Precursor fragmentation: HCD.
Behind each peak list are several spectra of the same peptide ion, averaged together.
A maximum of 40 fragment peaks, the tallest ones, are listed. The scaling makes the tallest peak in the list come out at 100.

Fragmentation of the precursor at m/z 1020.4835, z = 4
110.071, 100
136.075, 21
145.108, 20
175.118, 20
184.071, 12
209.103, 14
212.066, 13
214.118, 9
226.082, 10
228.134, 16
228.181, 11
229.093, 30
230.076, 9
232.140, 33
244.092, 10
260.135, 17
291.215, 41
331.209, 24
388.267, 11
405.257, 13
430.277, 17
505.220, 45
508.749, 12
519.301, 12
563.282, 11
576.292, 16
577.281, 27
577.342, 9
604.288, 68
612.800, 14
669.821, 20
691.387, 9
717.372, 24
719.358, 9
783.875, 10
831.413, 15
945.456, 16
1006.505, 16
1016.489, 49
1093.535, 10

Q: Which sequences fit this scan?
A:
* [+144.1021]-DMNVINNAHANVEIMK[+144.1021]NDNMSNNNSSNNNFVVGR (confidence 99%)

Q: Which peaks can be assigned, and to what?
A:
ion	m/z
immonium H	110.071
whole tag	145.108
y1	175.118
AH internal	209.103
NV internal	214.118
IN internal	228.134
NN internal	229.093
ND internal	230.076
y2	232.140
b1	260.135
y3	331.209
y4	430.277
b3	505.220
a4	576.292
b9^2	577.281
y5	577.342
b4	604.288
b10^2	612.800
b11^2	669.821
y6	691.387
b5	717.372
b12^2	719.358
b13^2	783.875
b6	831.413
b7	945.456
y9	1006.505
b8	1016.489
y10	1093.535

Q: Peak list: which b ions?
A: b1, b3, b4, b5, b6, b7, b8, b9, b10, b11, b12 and b13.

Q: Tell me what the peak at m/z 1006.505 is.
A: At m/z 1006.505: y9, corresponding to the last 9 residues (SNNNFVVGR), charge 1+.